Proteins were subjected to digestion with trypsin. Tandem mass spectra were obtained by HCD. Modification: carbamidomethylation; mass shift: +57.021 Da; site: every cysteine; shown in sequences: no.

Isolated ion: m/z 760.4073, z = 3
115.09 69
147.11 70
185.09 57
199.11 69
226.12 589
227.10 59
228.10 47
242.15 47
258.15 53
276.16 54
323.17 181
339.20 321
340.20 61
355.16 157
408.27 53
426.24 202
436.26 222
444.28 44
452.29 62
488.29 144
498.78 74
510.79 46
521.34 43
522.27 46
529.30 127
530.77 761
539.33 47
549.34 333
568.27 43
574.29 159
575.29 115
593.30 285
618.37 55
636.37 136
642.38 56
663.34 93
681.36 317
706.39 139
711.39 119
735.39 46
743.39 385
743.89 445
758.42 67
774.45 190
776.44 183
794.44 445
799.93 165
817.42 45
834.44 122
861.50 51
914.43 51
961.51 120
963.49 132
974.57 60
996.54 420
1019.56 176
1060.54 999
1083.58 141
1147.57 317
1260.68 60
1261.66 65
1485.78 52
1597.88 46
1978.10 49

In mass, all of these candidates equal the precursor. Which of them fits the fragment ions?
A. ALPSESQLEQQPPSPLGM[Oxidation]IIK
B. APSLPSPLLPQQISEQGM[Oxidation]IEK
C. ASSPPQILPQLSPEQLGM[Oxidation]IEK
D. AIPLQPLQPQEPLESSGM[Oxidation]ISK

Best fit: C

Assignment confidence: near certain, 99%
Fragment ions: [(147.11, "y1"), (185.09, "int(SP)"), (199.11, "int(PE-CO)"), (226.12, "int(PQ)"), (227.10, "int(PE)"), (228.10, "b3-H2O"), (242.15, "int(QI)"), (258.15, "y2-H2O"), (276.16, "y2"), (323.17, "int(PPQ)"), (339.20, "int(PQI)"), (355.16, "int(PEQ)"), (426.24, "int(PQLS)"), (436.26, "int(PPQI)"), (452.29, "int(PQIL)"), (498.78, "y9-CH4SO++"), (529.30, "y5-CH4SO"), (530.77, "y9++"), (549.34, "int(PPQIL)"), (568.27, "b6"), (574.29, "y10++"), (575.29, "y5-H2O"), (593.30, "y5"), (642.38, "y6-CH4SO"), (663.34, "b7-H2O"), (681.36, "b7"), (706.39, "y6"), (711.39, "y13-CH4SO++"), (743.39, "y13++"), (743.89, "y13++ isotope"), (776.44, "b8-H2O"), (794.44, "b8"), (799.93, "y14++"), (817.42, "y7-NH3"), (834.44, "y7"), (963.49, "y8"), (996.54, "y9-CH4SO"), (1019.56, "b10"), (1060.54, "y9"), (1083.58, "y10-CH4SO"), (1147.57, "y10"), (1485.78, "y13")]